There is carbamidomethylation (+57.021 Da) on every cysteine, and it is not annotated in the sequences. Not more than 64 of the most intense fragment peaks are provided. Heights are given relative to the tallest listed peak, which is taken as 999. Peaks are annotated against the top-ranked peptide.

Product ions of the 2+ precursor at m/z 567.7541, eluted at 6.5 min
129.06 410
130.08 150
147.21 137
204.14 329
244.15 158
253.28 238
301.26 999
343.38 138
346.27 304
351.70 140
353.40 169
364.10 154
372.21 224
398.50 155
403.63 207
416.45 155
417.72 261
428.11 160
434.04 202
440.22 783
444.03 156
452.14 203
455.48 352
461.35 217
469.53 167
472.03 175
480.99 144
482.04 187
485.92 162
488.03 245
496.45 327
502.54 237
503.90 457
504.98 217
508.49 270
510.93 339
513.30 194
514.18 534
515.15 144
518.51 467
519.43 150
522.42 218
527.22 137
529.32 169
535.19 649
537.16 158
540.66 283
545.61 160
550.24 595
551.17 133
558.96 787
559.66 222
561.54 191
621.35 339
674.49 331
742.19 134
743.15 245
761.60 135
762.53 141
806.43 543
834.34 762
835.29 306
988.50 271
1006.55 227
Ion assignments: 147.21 = y1 | 204.14 = y2 | 301.26 = y3 | 461.35 = y4 | 621.35 = y5 | 514.18 = b4 | 674.49 = b5 | 834.34 = b6 | 988.50 = b8 | 253.28 = b2-NH3 | 558.96 = parent-H2O++ | 515.15 = b4 iso1 | 835.29 = b6 iso1
Best hit: IREDCCPGK (prob. 99%)
Elemental formula: C44H75N15O16S2
Precursor error: -1.9 ppm
Explained intensity: 30%
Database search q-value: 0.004
Protein match: Leucine--tRNA ligase, cytoplasmic (LARS1, Q9P2J5)
Protein positions: 1048-1056
Organism: Homo sapiens
Precursor neutral mass: 1133.494 Da
Order not shown by the fragments: I1-D4

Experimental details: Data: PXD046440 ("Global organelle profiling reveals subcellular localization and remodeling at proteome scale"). The study covers Homo sapiens and Human coronavirus OC43. Sample conditions: strain: HEK293; material: cells. The protease used was trypsin. Fragmentation by HCD; spectra measured on Orbitrap Fusion Lumos. Low-resolution MS/MS; allow 0.5 m/z on fragment masses.